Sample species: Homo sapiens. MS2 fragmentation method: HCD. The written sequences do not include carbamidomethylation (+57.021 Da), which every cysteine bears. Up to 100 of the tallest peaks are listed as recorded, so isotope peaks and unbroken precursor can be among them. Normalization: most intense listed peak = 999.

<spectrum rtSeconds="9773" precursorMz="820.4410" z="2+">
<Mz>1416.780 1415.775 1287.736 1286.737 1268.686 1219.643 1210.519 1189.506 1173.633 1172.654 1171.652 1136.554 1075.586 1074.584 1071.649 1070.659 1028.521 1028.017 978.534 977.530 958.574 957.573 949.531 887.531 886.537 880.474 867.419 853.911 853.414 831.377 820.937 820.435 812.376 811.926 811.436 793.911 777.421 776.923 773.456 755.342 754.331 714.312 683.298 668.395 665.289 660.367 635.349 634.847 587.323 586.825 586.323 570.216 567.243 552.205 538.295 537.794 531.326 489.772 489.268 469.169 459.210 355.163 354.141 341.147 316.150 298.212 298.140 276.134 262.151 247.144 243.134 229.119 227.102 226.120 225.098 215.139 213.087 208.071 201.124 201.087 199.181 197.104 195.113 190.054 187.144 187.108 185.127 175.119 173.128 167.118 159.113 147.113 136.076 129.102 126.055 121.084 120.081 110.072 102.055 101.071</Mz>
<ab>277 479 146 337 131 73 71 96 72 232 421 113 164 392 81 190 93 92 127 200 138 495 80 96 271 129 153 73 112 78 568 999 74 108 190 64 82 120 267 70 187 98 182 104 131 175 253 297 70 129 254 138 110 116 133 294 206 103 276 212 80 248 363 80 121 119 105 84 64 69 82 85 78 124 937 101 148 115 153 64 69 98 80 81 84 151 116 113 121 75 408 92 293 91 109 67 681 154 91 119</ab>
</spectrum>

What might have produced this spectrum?
* SHEDTLALLEGLVSR: confident, 99%

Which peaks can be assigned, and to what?
102.055 = imm. E; 110.072 = imm. H; 175.119 = y1; 197.104 = a2; 225.098 = b2; 262.151 = y2; 298.212 = int LAL; 354.141 = b3; 459.210 = int EDTL; 469.169 = b4; 531.326 = y5; 552.205 = b5-H2O; 570.216 = b5; 660.367 = y6; 665.289 = b6-H2O; 683.298 = b6; 754.331 = b7; 773.456 = y7; 776.923 = y14++; 777.421 = y14++ isotope; 811.436 = precursor-H2O++; 811.926 = precursor-NH3++; 820.435 = precursor++; 820.937 = precursor++ isotope; 867.419 = b8; 886.537 = y8; 957.573 = y9; 958.574 = y9 isotope; 1070.659 = y10; 1286.737 = y12; 1287.736 = y12 isotope; 1415.775 = y13; 1416.780 = y13 isotope

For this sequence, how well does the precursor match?
m/z (calc) = 820.4361; error = +5.9 ppm.

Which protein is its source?
SUN domain-containing protein 2 (SUN2, Q9UH99), residues 324 to 338.

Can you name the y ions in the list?
y1, y2, y5, y6, y7, y8, y9, y10, y12, y13 and y14.